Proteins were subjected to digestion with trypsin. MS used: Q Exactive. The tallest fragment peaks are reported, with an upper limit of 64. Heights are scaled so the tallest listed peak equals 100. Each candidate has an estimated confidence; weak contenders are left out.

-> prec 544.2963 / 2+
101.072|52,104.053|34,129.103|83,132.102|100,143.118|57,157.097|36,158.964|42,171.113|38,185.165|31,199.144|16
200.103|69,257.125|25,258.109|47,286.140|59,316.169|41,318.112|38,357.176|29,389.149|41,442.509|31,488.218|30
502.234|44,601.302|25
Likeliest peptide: VADAMLAQGVL
Confidence: confident
Molecular formula: C47H82N12O15S | Error: +3.4 ppm | Share of listed intensity explained: 64% | Bonds covered: 6 of 10 | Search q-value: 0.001 | Measured neutral mass: 1086.578 Da
Peaks accounted for:
| m/z | ion |
|---|---|
| 132.102 | y1 |
| 286.140 | b3 |
| 143.118 | a2 |
| 101.072 | imm. Q |
| 258.109 | internal-ADA |
| 389.149 | internal-ADAM |
| 316.169 | internal-AML |
| 171.113 | b2 |
| 318.112 | internal-DAM |
| 104.053 | imm. M |
| 488.218 | b5 |
| 357.176 | b4 |
| 257.125 | internal-AQG |
| 601.302 | b6 |